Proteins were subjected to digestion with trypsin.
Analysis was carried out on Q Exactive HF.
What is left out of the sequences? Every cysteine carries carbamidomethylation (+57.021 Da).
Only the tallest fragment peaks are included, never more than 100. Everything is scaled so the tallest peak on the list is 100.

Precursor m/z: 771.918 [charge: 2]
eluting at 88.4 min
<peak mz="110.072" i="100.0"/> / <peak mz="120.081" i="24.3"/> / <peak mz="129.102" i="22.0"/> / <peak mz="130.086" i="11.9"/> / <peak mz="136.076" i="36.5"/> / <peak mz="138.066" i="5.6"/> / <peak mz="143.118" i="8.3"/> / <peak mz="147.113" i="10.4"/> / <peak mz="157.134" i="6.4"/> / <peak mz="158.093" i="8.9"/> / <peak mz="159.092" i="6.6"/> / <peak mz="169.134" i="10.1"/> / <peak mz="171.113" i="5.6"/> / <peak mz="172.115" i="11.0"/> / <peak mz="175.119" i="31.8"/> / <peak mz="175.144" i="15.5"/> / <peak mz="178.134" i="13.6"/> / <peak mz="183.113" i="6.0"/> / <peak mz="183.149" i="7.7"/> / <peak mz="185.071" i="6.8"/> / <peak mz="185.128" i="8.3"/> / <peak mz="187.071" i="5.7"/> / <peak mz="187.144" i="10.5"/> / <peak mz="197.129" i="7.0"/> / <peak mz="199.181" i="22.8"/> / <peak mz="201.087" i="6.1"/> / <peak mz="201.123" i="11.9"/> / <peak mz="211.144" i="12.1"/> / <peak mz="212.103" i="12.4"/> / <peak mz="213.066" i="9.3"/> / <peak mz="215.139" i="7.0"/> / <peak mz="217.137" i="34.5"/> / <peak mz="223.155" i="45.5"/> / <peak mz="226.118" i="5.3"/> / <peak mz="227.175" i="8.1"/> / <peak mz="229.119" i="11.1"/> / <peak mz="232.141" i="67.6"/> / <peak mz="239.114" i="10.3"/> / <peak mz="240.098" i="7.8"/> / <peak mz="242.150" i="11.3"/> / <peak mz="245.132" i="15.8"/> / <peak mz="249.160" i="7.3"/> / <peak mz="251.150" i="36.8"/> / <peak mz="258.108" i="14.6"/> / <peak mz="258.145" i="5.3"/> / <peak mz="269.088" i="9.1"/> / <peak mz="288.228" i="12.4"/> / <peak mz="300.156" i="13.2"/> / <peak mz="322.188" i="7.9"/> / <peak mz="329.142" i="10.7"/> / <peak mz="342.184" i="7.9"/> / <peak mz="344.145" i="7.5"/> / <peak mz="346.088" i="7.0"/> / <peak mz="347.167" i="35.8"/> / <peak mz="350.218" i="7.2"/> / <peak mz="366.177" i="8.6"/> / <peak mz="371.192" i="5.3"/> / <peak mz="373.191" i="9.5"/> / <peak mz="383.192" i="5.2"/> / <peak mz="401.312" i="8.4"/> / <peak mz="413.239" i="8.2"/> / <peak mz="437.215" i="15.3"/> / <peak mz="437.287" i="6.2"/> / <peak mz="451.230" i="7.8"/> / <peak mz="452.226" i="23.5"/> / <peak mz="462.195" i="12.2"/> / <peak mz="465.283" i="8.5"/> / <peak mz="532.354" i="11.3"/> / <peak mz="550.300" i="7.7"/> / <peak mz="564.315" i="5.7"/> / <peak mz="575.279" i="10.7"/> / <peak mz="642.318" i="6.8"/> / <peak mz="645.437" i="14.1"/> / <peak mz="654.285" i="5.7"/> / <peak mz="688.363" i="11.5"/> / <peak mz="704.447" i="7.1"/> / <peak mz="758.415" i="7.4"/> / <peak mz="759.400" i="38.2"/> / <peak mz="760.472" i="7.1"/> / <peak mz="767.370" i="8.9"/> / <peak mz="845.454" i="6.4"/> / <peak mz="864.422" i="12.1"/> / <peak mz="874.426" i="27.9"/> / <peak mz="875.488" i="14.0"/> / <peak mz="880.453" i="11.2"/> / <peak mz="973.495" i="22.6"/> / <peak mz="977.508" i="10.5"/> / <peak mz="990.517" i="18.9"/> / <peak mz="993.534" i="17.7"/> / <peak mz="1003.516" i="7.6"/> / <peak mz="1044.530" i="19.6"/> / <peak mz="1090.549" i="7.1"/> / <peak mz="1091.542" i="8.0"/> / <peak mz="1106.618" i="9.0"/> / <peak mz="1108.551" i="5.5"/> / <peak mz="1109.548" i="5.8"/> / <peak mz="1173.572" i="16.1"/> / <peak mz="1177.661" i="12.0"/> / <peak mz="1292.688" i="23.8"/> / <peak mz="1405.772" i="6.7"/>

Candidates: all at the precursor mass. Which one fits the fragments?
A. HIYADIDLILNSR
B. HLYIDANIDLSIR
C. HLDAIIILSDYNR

Candidate C. Number of matched b and y ions: 4 for A, 5 for B and 14 for C.

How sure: high
Assigned peaks: imm(H) at 110.072, imm(Y) at 136.076, y1-NH3 at 158.093, y1 at 175.119, a2 at 223.155, b2 at 251.150, int(LDA) at 300.156, b3 at 366.177, int(LDAI) at 413.239, b4 at 437.215, y3 at 452.226, b5 at 550.300, y5 at 654.285, y6 at 767.370, y7 at 880.453, y8 at 993.534, y9 at 1106.618, y10 at 1177.661, y11 at 1292.688, y12 at 1405.772
Looks chimeric with: LAHEINADLIMSGTSGLNAVER, charge 3, m/z 771.06; its peaks: b2 at 185.128, b3 at 322.188, b4 at 451.230, b5 at 564.315, y7 at 758.415, y8 at 845.454, b8 at 864.422, b9 at 977.508, y10 at 1003.516, y11 at 1090.549